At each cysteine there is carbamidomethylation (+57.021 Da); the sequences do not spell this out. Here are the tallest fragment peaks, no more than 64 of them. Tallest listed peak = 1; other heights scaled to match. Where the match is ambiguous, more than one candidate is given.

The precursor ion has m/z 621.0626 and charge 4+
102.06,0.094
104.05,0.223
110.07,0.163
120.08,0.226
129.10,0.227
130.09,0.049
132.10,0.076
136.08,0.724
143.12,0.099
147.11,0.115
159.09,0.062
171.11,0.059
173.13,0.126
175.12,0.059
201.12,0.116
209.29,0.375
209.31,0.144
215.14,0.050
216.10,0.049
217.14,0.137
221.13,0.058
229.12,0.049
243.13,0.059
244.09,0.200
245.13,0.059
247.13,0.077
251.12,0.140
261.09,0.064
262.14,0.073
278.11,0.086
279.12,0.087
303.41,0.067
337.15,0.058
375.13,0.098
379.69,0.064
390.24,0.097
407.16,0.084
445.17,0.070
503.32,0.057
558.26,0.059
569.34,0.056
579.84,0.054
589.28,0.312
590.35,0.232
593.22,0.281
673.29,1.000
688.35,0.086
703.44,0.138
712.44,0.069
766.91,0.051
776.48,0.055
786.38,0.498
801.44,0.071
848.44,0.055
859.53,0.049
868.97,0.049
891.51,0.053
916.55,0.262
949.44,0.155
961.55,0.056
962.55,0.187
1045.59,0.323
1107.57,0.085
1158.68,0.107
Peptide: TREGNDLYNEMIEGGVISLKDK, 99%
Modified residues: none
Bonds covered: 14 of 21
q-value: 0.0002
Order not fixed by the main ion series: T1-N5, N9-M11, G15-V16
Ions assigned:
- 102.06: imm(E)
- 104.05: imm(M)
- 129.10: y1-H2O+
- 130.09: y1-NH3+
- 136.08: imm(Y)
- 147.11: y1+
- 173.13: internal-IS-CO
- 201.12: internal-IS
- 215.14: internal-IE-CO
- 216.10: internal-NE-CO
- 217.14: internal-MI-CO
- 229.12: internal-DL
- 243.13: internal-IE
- 244.09: internal-NE
- 245.13: internal-MI
- 261.09: internal-EM
- 262.14: y2+
- 278.11: internal-YN
- 337.15: b6++
- 375.13: internal-NEM
- 390.24: y3+
- 407.16: internal-YNE
- 503.32: y4+
- 558.26: b5+
- 579.84: y11++
- 590.35: y5+
- 673.29: b6+
- 703.44: y6+
- 766.91: y14++
- 786.38: b7+
- 848.44: y15++
- 859.53: y8+
- 916.55: y9+
- 949.44: b8+
- 1045.59: y10+
- 1158.68: y11+

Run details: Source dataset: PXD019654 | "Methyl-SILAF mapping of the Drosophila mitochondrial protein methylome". Species sampled: Drosophila melanogaster. The digest was prepared with trypsin. Fragmentation: HCD.